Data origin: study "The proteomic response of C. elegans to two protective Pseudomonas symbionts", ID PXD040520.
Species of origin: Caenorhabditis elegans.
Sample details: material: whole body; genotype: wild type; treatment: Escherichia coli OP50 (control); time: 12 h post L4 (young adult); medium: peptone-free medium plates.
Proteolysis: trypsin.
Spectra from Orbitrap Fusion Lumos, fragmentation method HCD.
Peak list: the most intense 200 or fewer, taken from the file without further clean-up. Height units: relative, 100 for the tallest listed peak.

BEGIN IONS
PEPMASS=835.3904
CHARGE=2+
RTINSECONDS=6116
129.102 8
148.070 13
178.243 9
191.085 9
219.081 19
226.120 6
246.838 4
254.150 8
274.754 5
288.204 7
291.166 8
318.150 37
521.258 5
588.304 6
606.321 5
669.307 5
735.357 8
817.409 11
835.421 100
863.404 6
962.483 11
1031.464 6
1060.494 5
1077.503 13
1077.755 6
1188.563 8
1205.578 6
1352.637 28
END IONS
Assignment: M(+15.99)AVFQDVQESIDGSK
Conf.: secure, 99%
Runners-up: n/a
Mods: oxidation on M1 | Molecular formula: C70H112N18O27S | Cleavages seen: 9 of 14 | Protein: Protein Skeletor (CELE_F20D1.3, Q93535) | Residues: 28-42 | Precursor neutral mass: 1668.766 Da
Peak identities: b3 (318.150), y12 (1352.637), b2 (219.081), y10 (1077.503), y9 (962.483), a2 (191.085), y1-H2O (129.102), y7 (735.357), b3-CH4SO (254.150), y11-NH3 (1188.563), y3 (291.166), y8 (863.404), y11 (1205.578), y6-H2O (588.304), y10-NH3 (1060.494), y6 (606.321)